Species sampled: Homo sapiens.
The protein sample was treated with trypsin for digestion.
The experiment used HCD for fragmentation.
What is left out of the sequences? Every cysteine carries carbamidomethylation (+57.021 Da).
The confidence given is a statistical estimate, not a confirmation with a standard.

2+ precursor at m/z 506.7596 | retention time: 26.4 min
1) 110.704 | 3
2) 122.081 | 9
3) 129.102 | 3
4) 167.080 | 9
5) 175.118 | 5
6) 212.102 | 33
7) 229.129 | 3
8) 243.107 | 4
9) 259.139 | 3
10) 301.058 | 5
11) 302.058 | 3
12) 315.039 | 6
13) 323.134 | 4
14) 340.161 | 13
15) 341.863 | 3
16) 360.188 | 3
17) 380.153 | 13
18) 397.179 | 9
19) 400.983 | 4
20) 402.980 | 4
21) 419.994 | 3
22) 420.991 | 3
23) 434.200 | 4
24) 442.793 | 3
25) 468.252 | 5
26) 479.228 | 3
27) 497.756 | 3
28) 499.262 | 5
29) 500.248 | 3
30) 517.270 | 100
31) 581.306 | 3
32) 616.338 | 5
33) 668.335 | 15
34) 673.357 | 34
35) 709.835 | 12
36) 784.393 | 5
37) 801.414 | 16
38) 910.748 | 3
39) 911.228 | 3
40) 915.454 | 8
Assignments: 175.12 = y1 | 212.10 = b2 | 243.11 = int NQ | 259.14 = y5^2 | 323.13 = b3-NH3 | 340.16 = b3 | 380.15 = b4-NH3 | 397.18 = b4 | 479.23 = b5-NH3 | 497.76 = precursor-H2O^2 | 499.26 = y5-H2O | 500.25 = y5-NH3 | 517.27 = y5 | 616.34 = y6 | 673.36 = y7 | 784.39 = y8-NH3 | 801.41 = y8 | 915.45 = y9
Peptide call: PNQGVPSTGR [0.99]
Modifications: none
Calculated mass: 1011.5098 Da
Intensity explained: 71%
Source protein: PDZ and LIM domain protein 5 (PDLIM5, Q96HC4)
Protein positions: 366-375
Organism: Homo sapiens
Precursor neutral mass: 1011.505 Da
Order not fixed by the main ion series: P6-G9